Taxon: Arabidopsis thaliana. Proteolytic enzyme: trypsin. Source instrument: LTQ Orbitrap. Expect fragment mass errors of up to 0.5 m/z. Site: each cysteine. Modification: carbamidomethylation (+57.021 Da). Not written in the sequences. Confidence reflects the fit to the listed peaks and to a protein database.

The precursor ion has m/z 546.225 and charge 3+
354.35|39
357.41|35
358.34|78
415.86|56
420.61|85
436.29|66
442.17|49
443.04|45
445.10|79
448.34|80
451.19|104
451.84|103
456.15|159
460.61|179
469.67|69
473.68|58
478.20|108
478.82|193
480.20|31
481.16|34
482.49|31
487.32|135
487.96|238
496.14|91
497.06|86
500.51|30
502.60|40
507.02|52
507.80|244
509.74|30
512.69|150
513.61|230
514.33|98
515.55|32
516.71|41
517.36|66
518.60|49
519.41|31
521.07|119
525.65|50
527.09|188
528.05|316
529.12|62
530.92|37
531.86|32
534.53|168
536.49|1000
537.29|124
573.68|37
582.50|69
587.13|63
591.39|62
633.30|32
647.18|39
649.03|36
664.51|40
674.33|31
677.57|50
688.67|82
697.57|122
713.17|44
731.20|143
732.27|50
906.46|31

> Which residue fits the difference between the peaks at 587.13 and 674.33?
gap=87.20; residue=serine (S); residue mass=87.03

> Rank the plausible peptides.
NKPGGFSSMGSMGS[Phospho]GR (95%)

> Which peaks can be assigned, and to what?
precursor-98^3 513.61
y4 456.15
y7 731.20
y14^2 697.57
y5 587.13
y7 isotope 732.27
y7-98 633.30
y6 674.33
b9 906.46

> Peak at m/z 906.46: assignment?
The peak at m/z 906.46 belongs to b9, i.e. the first 9 residues (NKPGGFSSM), charge 1+.